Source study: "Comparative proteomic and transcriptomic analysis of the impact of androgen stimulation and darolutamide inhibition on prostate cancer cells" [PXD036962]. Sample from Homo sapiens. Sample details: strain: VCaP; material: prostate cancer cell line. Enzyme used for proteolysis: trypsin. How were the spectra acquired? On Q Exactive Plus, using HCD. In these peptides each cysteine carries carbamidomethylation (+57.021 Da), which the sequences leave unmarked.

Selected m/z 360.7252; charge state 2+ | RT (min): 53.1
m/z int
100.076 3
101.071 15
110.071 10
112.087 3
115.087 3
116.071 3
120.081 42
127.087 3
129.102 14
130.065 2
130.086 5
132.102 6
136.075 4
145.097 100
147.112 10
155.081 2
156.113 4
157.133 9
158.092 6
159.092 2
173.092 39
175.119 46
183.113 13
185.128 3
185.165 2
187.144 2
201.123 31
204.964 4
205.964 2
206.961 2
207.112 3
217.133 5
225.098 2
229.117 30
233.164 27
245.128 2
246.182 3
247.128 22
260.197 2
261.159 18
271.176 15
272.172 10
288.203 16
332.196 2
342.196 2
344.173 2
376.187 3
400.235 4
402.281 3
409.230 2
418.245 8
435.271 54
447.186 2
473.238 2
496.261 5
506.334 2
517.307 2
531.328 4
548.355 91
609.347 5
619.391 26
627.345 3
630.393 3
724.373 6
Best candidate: VHVVIGP, probability 0.80
Precursor neutral mass: 719.436 Da
Ions assigned:
116.071	y1
173.092	y2
435.271	b4
548.355	b5
155.081	y2-H2O
110.071	H immonium